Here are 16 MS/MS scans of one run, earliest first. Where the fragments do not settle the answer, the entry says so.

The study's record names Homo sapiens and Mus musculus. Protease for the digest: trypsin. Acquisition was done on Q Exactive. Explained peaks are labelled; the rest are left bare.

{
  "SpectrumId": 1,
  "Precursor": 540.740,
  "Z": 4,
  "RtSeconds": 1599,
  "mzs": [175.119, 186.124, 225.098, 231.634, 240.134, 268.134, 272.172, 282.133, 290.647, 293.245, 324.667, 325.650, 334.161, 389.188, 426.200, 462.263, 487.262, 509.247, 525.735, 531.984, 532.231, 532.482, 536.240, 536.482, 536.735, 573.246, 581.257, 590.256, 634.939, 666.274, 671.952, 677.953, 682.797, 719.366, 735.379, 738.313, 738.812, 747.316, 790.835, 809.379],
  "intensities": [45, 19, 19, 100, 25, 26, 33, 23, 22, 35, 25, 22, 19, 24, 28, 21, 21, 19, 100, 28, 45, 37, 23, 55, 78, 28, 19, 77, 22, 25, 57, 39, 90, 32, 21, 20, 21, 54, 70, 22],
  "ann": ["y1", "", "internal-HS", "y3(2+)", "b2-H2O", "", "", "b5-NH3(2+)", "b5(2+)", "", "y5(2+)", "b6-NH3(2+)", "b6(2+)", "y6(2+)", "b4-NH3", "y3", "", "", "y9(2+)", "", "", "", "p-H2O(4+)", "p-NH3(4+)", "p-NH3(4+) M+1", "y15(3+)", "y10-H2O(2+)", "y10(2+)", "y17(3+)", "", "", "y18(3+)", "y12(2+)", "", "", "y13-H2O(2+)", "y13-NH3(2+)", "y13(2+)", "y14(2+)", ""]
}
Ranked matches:
- KEANHSEGQEGSEEADMRR, very strong
Chemical formula: C83H134N30O36S | Share of listed intensity explained: 72% | Precursor neutral mass: 2158.931 Da

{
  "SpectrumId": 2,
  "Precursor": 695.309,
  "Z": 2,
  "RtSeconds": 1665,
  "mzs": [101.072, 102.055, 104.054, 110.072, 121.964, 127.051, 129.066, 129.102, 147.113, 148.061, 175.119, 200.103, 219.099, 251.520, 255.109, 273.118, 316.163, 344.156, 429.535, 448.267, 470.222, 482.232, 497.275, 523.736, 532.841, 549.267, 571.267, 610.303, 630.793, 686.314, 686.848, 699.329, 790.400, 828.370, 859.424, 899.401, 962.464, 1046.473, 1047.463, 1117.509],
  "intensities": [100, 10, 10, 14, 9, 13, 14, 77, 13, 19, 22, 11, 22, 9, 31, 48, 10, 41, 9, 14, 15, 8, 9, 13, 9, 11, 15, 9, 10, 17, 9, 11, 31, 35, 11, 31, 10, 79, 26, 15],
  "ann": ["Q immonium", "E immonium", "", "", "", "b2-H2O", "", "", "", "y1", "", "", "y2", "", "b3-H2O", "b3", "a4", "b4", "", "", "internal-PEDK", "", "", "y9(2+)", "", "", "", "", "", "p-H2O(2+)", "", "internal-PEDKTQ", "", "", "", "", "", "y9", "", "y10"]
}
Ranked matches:
- GSQAPEDKTQEAE, strong
Chemical formula: C55H88N16O26 | Share of listed intensity explained: 51% | Precursor neutral mass: 1388.603 Da

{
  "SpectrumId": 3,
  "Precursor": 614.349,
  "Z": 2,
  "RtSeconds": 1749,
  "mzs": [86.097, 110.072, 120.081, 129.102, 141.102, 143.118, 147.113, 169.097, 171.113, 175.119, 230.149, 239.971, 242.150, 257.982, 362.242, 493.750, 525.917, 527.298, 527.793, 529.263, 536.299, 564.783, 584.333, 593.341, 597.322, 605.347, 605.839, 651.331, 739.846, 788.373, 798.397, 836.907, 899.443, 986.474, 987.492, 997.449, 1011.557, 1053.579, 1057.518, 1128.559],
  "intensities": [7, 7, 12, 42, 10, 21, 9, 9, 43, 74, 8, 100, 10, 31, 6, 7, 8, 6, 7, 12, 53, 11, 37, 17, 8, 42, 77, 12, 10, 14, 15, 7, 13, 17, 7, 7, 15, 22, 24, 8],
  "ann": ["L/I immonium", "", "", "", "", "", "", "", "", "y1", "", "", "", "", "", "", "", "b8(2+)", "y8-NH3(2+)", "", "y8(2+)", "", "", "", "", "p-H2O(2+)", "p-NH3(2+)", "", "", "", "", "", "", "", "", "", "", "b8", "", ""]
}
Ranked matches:
- RQQEEILRR, moderate
Precursor neutral mass: 1226.683 Da

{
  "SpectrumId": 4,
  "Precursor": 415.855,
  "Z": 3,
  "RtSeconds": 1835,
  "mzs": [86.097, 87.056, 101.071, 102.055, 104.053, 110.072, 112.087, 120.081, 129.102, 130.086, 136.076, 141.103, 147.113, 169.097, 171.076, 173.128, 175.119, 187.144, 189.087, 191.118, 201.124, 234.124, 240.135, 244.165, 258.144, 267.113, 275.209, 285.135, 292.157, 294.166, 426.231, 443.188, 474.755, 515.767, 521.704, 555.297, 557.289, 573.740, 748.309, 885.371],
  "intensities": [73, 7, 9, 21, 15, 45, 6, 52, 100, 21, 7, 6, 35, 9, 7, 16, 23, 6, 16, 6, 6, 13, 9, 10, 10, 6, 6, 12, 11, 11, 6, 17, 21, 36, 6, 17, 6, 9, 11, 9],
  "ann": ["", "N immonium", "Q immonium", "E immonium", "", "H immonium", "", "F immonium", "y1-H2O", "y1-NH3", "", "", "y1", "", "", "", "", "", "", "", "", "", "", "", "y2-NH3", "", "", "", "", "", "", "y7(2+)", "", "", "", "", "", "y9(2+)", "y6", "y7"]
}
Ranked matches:
- VNFHEDDNQK, strong
Chemical formula: C52H76N16O20 | Share of listed intensity explained: 49% | Precursor neutral mass: 1244.543 Da

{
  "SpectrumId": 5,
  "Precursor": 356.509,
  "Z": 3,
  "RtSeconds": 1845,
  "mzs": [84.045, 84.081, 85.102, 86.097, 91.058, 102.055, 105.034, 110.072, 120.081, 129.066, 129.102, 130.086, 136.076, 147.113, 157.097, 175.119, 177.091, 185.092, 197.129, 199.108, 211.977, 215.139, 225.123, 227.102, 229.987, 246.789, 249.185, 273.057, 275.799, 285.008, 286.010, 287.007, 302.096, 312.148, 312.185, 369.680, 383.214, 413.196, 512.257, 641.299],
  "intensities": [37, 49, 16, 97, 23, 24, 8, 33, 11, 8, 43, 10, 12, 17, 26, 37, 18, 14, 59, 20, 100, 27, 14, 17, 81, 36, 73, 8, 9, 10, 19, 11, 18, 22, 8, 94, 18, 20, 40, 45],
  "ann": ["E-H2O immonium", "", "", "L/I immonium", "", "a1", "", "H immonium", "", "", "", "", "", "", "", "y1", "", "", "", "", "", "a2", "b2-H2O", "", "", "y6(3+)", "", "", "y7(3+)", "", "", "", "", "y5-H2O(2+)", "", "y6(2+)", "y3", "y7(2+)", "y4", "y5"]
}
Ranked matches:
- ELSPEEAHR, very strong
Chemical formula: C44H70N14O17 | Share of listed intensity explained: 45% | Precursor neutral mass: 1066.505 Da

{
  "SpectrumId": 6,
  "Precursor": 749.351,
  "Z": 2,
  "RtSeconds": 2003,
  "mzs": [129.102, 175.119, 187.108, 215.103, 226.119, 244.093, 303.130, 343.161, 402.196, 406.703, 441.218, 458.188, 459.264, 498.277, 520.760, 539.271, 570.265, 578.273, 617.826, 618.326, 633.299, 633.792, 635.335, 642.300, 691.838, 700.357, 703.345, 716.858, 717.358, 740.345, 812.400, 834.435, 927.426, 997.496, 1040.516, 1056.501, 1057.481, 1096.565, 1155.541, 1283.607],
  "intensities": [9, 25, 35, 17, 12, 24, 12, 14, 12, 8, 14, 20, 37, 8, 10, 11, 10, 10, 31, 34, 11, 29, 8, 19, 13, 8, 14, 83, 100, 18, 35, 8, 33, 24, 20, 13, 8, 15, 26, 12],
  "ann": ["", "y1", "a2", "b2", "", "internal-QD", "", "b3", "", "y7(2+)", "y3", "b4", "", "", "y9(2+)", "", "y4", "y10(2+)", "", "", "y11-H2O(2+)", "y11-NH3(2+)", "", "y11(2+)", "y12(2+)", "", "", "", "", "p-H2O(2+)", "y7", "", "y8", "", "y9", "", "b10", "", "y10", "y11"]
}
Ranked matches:
- DVQDLDGGKEHER, very strong
Chemical formula: C60H96N20O25 | Share of listed intensity explained: 48% | Precursor neutral mass: 1496.687 Da

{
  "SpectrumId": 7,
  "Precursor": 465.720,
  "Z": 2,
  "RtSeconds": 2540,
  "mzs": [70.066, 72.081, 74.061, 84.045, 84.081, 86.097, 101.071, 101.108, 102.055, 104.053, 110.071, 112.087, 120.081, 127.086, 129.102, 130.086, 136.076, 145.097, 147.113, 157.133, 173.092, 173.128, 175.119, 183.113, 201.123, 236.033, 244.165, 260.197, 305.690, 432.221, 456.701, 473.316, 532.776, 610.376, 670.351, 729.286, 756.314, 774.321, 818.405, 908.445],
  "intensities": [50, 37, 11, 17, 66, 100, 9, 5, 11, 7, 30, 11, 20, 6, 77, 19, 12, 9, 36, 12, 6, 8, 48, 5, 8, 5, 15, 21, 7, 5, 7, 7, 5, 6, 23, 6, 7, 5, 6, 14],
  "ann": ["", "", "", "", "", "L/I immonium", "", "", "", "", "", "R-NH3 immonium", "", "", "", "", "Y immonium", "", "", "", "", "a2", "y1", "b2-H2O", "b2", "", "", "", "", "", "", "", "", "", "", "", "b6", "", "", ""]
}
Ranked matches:
- SIDNYYR, weak
Precursor neutral mass: 929.425 Da

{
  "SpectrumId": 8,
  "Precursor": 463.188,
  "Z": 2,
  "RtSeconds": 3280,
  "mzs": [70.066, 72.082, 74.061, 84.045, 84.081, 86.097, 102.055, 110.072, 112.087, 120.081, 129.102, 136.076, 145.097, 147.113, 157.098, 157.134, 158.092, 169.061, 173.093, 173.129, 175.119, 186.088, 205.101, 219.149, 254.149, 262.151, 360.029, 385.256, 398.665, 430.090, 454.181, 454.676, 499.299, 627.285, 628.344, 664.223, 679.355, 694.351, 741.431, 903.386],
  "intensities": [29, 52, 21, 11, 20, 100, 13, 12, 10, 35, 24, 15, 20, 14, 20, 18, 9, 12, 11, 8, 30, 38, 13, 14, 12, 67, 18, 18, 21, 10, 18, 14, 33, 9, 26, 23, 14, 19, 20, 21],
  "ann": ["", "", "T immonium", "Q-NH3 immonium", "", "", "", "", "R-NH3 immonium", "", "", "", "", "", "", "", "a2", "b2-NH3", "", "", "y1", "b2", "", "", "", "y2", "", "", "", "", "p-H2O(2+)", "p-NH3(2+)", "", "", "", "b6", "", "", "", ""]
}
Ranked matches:
- QGDM[Oxidation]TDSR, strong
Chemical formula: C33H56N12O17S | Share of listed intensity explained: 29% | Precursor neutral mass: 924.361 Da

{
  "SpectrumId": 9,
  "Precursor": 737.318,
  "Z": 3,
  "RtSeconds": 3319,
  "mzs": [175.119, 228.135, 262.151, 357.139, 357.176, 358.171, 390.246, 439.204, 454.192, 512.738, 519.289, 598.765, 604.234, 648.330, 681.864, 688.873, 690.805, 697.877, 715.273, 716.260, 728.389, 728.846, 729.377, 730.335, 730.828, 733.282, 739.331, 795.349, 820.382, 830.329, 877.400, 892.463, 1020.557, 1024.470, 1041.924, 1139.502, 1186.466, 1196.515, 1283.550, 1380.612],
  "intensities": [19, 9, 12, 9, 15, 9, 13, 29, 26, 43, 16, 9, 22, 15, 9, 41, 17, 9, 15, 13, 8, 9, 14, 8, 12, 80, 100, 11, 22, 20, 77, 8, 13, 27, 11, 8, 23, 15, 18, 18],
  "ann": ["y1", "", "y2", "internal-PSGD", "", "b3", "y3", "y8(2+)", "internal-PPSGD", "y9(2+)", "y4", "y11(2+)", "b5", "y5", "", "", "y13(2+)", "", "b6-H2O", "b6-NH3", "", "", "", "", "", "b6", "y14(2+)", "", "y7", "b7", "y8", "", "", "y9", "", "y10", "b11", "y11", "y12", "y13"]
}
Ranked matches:
- KNDMDEPPSGDFGGDEEKSR, very strong
Chemical formula: C89H136N26O38S | Share of listed intensity explained: 79% | Precursor neutral mass: 2208.932 Da

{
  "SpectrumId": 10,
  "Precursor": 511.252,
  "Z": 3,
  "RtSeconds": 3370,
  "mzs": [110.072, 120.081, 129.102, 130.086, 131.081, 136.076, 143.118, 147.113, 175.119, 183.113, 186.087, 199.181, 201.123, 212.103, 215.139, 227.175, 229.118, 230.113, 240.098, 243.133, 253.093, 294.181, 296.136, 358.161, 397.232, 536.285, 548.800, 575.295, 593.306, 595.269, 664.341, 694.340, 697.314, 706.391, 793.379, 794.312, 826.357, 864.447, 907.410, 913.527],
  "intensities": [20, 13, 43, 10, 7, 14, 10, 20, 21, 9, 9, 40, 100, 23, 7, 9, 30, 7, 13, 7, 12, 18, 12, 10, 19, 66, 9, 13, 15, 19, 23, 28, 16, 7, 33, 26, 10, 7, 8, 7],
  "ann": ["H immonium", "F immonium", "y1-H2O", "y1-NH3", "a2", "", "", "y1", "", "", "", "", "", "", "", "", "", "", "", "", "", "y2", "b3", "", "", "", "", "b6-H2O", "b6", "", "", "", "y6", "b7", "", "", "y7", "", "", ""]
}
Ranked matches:
- TGHPTVLESNSDFK, strong
Chemical formula: C66H102N18O24 | Share of listed intensity explained: 27% | Precursor neutral mass: 1530.734 Da
Looks chimeric with: DLEQPTYR, charge 2, m/z 511.25; its peaks: y1 = 175.119, b2 = 229.118, b3 = 358.161, y4 = 536.285, y5 = 664.341, y6 = 793.379

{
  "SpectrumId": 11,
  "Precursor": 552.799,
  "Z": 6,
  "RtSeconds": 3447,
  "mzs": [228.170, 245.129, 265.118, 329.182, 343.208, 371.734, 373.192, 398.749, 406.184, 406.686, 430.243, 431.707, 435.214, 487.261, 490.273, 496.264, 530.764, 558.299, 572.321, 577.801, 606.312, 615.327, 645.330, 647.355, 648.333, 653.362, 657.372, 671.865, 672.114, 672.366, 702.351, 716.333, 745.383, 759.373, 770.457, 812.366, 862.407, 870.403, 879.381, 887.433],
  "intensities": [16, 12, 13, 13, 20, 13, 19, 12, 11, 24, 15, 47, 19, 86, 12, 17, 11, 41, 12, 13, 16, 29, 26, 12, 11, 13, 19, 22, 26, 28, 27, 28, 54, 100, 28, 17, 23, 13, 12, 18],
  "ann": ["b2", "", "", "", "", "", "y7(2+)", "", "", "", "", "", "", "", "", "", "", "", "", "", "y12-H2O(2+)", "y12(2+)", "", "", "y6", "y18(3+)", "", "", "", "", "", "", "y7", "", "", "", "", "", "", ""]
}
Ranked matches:
- VKATPMPSRPSTTPFIDKKPTSAKPSSTTPR, weak
Precursor neutral mass: 3310.750 Da

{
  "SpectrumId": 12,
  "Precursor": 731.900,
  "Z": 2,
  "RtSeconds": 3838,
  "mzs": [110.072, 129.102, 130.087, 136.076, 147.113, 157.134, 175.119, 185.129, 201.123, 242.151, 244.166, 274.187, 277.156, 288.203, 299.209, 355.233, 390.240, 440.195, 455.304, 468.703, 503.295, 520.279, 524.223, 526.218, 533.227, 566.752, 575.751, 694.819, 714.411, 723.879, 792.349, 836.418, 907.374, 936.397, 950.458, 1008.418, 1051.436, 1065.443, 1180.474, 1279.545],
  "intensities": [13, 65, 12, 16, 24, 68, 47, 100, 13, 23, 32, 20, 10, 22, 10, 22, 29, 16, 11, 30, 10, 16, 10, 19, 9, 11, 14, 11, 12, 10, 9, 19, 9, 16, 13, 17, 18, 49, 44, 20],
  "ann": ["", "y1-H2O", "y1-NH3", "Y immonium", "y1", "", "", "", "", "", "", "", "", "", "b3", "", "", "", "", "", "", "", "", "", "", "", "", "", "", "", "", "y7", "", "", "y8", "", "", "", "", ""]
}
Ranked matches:
- KAVTLNPDNSYIK, strong
Chemical formula: C65H107N17O21 | Share of listed intensity explained: 17% | Precursor neutral mass: 1461.785 Da

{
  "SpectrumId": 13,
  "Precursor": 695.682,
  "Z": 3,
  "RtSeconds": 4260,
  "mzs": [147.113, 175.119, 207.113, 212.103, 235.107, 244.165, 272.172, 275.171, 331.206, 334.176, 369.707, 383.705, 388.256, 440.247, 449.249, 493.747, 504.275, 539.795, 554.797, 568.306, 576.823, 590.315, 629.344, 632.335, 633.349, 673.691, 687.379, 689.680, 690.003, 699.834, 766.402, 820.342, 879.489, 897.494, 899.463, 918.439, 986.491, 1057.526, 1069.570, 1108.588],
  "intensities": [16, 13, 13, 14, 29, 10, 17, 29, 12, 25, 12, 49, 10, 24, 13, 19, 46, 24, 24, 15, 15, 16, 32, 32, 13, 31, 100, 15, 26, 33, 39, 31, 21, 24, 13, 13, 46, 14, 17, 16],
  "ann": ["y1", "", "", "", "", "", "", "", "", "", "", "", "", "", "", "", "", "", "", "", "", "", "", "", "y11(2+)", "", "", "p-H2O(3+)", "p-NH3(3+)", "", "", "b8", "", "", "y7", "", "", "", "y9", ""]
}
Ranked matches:
- RSDSASSEPVGIYQGFEKK, weak
Precursor neutral mass: 2084.024 Da

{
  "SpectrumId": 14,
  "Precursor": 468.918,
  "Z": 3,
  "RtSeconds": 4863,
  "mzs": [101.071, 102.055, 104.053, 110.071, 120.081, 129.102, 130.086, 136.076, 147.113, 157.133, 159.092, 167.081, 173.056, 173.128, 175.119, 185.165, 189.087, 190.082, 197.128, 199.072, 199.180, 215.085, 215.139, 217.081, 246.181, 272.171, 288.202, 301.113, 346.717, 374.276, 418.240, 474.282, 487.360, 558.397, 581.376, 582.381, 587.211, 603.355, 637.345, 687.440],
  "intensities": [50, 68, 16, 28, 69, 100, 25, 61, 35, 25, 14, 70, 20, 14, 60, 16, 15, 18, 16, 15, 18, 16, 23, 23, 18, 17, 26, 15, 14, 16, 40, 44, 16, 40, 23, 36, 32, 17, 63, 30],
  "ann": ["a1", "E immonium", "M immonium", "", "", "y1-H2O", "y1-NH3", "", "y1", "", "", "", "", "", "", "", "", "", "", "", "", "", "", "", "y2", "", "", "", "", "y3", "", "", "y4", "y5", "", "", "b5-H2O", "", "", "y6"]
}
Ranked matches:
- QMESELEALKVK, very strong
Chemical formula: C60H105N15O21S | Share of listed intensity explained: 35% | Precursor neutral mass: 1403.732 Da

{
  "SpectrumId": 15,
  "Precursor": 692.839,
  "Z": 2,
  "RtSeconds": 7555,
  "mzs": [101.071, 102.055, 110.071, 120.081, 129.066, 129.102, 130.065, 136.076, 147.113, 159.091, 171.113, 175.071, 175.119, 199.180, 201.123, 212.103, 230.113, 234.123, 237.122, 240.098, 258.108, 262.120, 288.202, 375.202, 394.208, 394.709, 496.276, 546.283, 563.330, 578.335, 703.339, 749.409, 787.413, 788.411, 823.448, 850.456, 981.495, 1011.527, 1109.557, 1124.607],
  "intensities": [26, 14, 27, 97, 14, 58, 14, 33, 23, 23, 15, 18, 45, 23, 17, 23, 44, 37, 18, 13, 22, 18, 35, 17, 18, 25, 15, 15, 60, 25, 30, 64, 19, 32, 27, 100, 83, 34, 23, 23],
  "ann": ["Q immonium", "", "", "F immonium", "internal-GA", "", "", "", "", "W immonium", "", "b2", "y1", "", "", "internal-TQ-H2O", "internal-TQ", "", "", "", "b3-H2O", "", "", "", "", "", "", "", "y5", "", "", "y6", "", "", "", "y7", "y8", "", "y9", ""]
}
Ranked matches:
- SSTQMTWGALFR, very strong
Chemical formula: C61H93N17O18S | Share of listed intensity explained: 51% | Precursor neutral mass: 1383.663 Da
Looks chimeric with: NFLSTPQFLYR, charge 2, m/z 693.36; its peaks: b2 = 262.120, b3 = 375.202, y6 = 823.448, y8 = 1011.527, y9 = 1124.607

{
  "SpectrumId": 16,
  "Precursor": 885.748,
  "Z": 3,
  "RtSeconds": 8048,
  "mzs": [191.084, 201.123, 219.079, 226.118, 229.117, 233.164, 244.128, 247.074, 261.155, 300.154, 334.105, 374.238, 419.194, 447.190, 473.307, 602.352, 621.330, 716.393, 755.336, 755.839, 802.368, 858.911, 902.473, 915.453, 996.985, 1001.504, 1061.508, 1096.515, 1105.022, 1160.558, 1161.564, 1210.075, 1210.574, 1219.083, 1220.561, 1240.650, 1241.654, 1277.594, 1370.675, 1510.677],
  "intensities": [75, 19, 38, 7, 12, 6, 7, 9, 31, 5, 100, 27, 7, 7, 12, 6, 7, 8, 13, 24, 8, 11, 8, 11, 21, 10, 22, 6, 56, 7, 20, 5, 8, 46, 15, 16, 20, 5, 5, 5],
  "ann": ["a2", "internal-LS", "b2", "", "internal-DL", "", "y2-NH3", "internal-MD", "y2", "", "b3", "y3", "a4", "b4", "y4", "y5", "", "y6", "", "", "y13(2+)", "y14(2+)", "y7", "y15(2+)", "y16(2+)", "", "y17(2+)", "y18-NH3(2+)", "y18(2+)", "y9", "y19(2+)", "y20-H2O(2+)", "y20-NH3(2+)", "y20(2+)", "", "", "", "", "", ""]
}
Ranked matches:
- SMDLSEYIIRGDDEEWNEVLNK, very strong
Chemical formula: C114H175N29O42S | Share of listed intensity explained: 81% | Precursor neutral mass: 2654.222 Da